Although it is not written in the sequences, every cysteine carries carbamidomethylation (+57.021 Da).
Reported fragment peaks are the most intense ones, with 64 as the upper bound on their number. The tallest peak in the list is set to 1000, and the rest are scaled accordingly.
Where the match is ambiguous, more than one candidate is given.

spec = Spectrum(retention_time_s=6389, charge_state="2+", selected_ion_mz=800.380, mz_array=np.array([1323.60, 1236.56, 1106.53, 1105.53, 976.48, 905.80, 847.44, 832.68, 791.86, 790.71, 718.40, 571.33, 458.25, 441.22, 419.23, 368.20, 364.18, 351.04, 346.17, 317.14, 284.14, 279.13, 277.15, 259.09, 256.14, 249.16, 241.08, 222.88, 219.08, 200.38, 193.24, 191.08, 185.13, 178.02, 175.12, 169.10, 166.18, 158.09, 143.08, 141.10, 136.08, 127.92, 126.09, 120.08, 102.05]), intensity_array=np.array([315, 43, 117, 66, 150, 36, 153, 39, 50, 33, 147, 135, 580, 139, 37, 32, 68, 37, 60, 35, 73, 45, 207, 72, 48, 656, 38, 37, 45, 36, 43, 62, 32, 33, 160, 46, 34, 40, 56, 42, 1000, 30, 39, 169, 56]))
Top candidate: YLSMEEEFLPWR
P(correct): 99%
PTMs: none
Chemical formula: C75H106N16O21S
Neutral mass: 1598.745 Da
Order taken from the database: Y1-L2, P10-W11
Identified fragments:
imm Y	136.08
a(2)	249.16
y(3)	458.25
y(10)	1323.60
b(2)	277.15
imm F	120.08
y(1)	175.12
y(6)	847.44
y(7)	976.48
y(5)	718.40
y(3)-17	441.22
y(4)	571.33
PW internal	284.14
EE internal	259.09
b(3)	364.18
y(8)	1105.53
SM-28 internal	191.08
b(3)-18	346.17
imm E	102.05
precursor-17^2+	791.86
PW-28 internal	256.14
SM internal	219.08
y(9)	1236.56
y(1)-17	158.09
EE-18 internal	241.08

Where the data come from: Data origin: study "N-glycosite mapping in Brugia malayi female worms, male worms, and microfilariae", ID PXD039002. The specimen is from Brugia malayi. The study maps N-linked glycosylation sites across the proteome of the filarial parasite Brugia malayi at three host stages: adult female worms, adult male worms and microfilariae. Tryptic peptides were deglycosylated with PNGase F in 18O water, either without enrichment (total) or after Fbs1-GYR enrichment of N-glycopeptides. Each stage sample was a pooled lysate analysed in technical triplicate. Experimental condition: material: whole worms; time: adult female; treatment: PNGase F deglycosylation in 18O water; extract: total tryptic peptides (no enrichment). Digestion was done with trypsin. The measurements used Q Exactive as the mass spectrometer and HCD for fragmentation.